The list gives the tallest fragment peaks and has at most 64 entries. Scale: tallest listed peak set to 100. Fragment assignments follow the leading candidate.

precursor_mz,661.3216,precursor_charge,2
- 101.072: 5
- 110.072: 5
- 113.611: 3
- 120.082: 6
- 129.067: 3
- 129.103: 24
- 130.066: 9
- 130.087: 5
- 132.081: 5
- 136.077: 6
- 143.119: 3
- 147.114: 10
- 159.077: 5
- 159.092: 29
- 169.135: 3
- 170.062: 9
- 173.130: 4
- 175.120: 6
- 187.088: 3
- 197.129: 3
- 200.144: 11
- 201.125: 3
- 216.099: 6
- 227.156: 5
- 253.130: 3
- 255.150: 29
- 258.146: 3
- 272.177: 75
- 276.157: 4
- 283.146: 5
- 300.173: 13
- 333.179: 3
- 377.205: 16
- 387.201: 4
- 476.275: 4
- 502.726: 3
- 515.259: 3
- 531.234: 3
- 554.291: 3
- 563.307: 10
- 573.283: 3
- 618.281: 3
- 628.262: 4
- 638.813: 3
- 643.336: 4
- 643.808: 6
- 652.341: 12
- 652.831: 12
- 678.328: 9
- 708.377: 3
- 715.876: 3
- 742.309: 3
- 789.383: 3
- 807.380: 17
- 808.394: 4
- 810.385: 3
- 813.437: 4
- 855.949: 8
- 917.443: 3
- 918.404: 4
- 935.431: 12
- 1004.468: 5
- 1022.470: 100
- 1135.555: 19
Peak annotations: Imm-Q = 101.07 | y1-H2O = 129.10 | y1-NH3 = 130.09 | y1 = 147.11 | Imm-W = 159.09 | internal LS-CO = 173.13 | internal LS = 201.13 | internal SQ = 216.10 | y2-H2O = 258.15 | a2 = 272.18 | y2 = 276.16 | b2 = 300.17 | y3 = 377.21 | b3 = 387.20 | y4 = 476.28 | y5 = 563.31 | b6-NH3 = 742.31 | y7 = 807.38 | y8-NH3 = 918.40 | y8 = 935.43 | y9-H2O = 1004.47 | y9 = 1022.47 | y10 = 1135.56
Sequence: WLSQEDSVTEK
Chance of being right: 99%
Other candidates: none
Modifications: none
Elemental formula: C57H88N14O22
Calculated mass: 1320.6198 Da
Precursor mass error: +6.7 ppm
Share of listed intensity explained: 63%
Bond coverage: 9 of 10
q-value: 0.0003
Source protein: 4Fe-4S dicluster domain-containing protein (C3Y92_00575, A0A4V0YQC4)
Position in protein: 238-248
Precursor neutral mass: 1320.629 Da
Termini: one end was not made by the enzyme
Residues whose order the peaks leave open: E5-D6

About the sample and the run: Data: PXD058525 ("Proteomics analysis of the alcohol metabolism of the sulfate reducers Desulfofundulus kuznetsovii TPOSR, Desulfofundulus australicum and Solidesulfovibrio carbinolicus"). Experimental condition: material: cells; genotype: wild type; treatment: electron donor: methanol; dose: 20 mM; medium: sulfate basal medium with cobalt and vitamin B12; time: mid-exponential phase. Digest: trypsin. Instrument: Orbitrap Exploris 480, HCD.